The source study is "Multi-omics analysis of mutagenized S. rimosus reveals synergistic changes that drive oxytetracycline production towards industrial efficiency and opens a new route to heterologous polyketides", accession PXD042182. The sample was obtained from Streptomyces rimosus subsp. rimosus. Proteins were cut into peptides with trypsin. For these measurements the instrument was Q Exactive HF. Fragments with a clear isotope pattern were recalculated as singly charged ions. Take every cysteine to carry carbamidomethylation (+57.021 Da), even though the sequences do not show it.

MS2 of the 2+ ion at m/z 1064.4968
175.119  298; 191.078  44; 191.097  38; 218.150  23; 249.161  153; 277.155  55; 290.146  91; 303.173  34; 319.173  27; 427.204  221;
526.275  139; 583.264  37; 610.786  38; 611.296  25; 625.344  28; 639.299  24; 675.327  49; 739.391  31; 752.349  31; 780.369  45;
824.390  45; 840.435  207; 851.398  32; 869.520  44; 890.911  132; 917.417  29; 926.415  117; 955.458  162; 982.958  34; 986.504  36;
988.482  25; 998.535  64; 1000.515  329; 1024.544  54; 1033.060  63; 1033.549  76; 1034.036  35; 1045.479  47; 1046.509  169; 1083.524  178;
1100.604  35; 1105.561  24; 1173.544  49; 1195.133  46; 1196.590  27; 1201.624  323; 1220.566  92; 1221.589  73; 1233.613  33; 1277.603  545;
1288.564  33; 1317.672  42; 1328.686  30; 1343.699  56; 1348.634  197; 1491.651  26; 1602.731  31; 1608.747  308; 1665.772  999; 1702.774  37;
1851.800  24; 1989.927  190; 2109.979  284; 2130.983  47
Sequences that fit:
1. YLADGPYAGHQDTNVVHDR 0.99
Chemical formula: C92H134N28O31 | Theoretical neutral mass: 2126.9770 Da | Mass error: +1.0 ppm | Intensity explained: 64% | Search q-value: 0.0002 | Stretches of unproven order: P6-Y7
Peak annotations: 1665.772 (y15), 1277.603 (y11), 1608.747 (y14), 175.119 (y1), 427.204 (y3), 840.435 (y7), 1348.634 (y12), 1083.524 (y9), 955.458 (y8), 249.161 (a2), 526.275 (y4), 890.911 (y16^2), 926.415 (y17^2), 1220.566 (y10), 290.146 (y2), 277.155 (b2), 1173.544 (b11), 1045.479 (b10), 780.369 (b7), 824.390 (y15-18^2), 610.786 (y10^2), 982.958 (y18^2), 1288.564 (b12), 851.398 (b8), 1602.731 (b15), 739.391 (y6), 917.417 (y17-18^2), 625.344 (y5), 1851.800 (y17), 639.299 (y11^2)